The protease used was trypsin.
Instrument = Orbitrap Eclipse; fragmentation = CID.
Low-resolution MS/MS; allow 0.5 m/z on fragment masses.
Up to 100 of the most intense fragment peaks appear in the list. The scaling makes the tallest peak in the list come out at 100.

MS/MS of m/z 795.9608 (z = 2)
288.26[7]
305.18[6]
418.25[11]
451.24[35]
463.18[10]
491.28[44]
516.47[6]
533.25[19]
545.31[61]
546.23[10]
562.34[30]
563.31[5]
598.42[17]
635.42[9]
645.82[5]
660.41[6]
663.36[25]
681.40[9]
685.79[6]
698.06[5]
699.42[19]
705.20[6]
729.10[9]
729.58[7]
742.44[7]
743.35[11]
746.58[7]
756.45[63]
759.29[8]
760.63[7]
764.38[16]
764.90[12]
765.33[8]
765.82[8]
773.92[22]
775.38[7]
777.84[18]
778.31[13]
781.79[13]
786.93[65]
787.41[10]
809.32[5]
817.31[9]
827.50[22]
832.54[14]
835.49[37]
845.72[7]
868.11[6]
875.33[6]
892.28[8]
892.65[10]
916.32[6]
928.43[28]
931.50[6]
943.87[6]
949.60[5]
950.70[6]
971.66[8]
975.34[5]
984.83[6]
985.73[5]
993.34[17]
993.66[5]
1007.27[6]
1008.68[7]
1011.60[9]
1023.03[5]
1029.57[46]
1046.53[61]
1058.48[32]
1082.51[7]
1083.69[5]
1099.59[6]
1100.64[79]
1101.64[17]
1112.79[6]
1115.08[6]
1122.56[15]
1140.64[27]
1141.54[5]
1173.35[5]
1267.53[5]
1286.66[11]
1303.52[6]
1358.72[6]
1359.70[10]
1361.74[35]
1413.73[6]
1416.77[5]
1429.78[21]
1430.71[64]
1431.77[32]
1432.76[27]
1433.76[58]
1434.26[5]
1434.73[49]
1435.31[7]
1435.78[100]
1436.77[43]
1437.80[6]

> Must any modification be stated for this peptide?
Yes - a TMTpro tag on the N-terminus and a TMTpro tag on K9.

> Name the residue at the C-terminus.
That is lysine (K).

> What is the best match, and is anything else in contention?
[TMTpro]-WATTAGTFK[TMTpro]
Chance of being right: 0.99
Next best: none

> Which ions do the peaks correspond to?
451.24 y1 | 463.18 a1 | 491.28 b1 | 562.34 b2 | 563.31 b2 iso1 | 598.42 y2 | 635.42 a3 | 663.36 b3 | 681.40 y3-H2O | 699.42 y3 | 756.45 y4 | 764.38 b4 | 786.93 parent-H2O²⁺ | 827.50 y5 | 835.49 b5 | 928.43 y6 | 993.66 b7 | 1011.60 y7-H2O | 1029.57 y7 | 1100.64 y8 | 1101.64 y8 iso1 | 1122.56 b8-H2O | 1140.64 b8 | 1141.54 b8 iso1

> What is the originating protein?
Cholesterol esterase (KY5_5546, A0A291QGF0), residues 182 to 190.

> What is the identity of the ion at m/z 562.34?
The peak at m/z 562.34 is the ion b2, which here means the first 2 residues (WA), charge 1+.

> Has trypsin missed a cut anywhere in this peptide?
Count: 0.